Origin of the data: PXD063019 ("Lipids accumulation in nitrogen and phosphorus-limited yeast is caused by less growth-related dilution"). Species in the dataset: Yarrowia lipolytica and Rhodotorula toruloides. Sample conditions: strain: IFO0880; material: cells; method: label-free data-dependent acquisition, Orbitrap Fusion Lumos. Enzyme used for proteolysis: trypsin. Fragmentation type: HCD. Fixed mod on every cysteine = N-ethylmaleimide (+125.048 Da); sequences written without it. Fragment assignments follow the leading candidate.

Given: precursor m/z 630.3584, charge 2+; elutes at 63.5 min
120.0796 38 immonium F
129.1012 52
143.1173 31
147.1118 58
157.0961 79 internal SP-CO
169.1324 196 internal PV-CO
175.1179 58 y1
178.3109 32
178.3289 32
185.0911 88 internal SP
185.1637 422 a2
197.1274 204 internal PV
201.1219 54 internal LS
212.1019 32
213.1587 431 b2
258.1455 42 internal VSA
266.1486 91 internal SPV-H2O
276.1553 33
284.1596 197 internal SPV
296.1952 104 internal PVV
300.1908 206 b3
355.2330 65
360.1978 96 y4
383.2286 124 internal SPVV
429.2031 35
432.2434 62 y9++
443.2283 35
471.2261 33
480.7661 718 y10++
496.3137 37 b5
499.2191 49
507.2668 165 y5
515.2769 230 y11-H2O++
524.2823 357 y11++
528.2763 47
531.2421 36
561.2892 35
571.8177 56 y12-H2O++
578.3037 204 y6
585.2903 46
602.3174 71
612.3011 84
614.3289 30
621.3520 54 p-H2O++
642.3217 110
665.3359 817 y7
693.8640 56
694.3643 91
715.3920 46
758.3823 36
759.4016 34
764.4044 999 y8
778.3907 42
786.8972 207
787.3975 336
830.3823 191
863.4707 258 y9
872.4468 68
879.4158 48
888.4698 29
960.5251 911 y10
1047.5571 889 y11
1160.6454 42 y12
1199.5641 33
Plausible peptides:
* VLSPVVSAFGGAR (very strong, 99%)
Mods: none
Calculated monoisotopic mass: 1258.7034 Da
Bonds covered: 10 of 12
Precursor neutral mass: 1258.702 Da